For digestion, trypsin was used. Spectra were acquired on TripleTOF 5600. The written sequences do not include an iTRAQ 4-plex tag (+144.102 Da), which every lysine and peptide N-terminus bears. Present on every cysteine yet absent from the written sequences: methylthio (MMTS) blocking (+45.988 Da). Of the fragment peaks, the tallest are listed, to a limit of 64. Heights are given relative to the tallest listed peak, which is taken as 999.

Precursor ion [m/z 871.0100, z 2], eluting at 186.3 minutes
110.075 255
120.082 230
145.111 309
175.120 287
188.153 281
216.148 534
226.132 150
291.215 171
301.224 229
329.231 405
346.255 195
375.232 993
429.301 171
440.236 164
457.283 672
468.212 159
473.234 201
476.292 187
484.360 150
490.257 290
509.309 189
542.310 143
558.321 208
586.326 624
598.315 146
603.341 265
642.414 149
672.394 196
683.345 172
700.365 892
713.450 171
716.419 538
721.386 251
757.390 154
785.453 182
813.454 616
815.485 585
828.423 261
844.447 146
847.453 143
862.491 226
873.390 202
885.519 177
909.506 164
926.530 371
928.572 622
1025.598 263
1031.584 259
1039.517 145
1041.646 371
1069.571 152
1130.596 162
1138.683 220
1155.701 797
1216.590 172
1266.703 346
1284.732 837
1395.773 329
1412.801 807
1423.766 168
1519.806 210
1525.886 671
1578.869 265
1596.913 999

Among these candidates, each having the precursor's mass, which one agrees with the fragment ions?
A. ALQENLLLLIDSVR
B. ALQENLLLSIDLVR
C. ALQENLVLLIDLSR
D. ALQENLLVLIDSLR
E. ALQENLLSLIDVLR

Which one? D, ALQENLLVLIDSLR. Matched b and y fragment ions: 15 for A, 15 for B, 19 for C, 21 for D and 15 for E.

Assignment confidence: 0.99
Explained peaks: 175.120 [y1]; 188.153 [a1]; 216.148 [b1]; 329.231 [b2]; 375.232 [y3]; 457.283 [b3]; 473.234 [y4-NH3]; 490.257 [y4]; 586.326 [b4]; 603.341 [y5]; 683.345 [b5-NH3]; 700.365 [b5]; 716.419 [y6]; 785.453 [a6]; 813.454 [b6]; 815.485 [y7]; 862.491 [p-NH3^2]; 909.506 [b7-NH3]; 926.530 [b7]; 928.572 [y8]; 1025.598 [b8]; 1041.646 [y9]; 1138.683 [b9]; 1155.701 [y10]; 1284.732 [y11]; 1395.773 [y12-NH3]; 1412.801 [y12]; 1525.886 [y13]